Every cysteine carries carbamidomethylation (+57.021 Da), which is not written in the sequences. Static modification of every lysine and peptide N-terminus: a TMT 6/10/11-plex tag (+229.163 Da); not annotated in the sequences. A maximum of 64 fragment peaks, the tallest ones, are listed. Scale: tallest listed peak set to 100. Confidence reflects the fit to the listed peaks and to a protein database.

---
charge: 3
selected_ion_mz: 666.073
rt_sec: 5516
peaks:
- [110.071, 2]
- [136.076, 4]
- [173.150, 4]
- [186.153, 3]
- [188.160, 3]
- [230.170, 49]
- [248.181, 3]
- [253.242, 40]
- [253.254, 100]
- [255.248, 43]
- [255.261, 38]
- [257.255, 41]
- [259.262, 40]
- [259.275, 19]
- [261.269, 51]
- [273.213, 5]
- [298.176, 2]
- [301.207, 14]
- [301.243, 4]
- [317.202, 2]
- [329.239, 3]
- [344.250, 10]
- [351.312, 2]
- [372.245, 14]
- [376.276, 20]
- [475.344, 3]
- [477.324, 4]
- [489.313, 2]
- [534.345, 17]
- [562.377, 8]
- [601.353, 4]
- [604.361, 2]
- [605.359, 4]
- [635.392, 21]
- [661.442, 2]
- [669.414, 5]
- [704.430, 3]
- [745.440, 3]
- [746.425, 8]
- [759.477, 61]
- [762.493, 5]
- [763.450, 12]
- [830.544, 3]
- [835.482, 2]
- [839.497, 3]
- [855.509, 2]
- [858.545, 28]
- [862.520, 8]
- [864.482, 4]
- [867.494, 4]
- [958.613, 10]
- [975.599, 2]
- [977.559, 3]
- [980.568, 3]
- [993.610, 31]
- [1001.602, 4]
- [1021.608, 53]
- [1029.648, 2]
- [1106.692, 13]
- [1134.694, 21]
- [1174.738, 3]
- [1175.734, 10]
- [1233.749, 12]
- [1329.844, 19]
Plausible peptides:
* GKDVYIVQTGTK | almost certain, 99%
Bond coverage: 10 of 11
Taxon: Mytilus galloprovincialis
Order taken from the database: K2-D3
Peak identities: Y immonium (136.076); whole tag (230.170); y1+ (376.276); y2+ (477.324); y3+ (534.345); y4+ (635.392); y5-H2O+ (745.440); y5-NH3+ (746.425); b3+ (759.477); y5+ (763.450); a4+ (830.544); y11++ (855.509); b4+ (858.545); y6+ (862.520); y7+ (975.599); a5+ (993.610); b5+ (1021.608); a6+ (1106.692); b6+ (1134.694)
Probably mixed in: AAPVTVSVK, charge 2, m/z 665.43; its peaks: b2+ (372.245); y2+ (475.344); y3+ (562.377); y4+ (661.442); b5+ (669.414); y5+ (762.493); y7+ (958.613); y8+ (1029.648)

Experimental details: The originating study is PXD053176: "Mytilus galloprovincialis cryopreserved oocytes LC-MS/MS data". The sample was obtained from Mytilus galloprovincialis. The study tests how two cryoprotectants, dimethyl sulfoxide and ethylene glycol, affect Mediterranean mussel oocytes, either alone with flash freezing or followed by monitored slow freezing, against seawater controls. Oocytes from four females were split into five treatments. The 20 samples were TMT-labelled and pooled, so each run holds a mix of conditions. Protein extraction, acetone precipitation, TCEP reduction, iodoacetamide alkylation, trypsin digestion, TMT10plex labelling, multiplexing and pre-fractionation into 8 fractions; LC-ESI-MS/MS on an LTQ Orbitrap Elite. Sample details: material: oocytes; multiplexed conditions: seawater control, DMSO 1.5 M, ethylene glycol 1.5 M, each cryoprotectant with flash freezing or monitored slow freezing; fraction: 6. Cleaved with trypsin. For these measurements the instrument was LTQ Orbitrap Elite.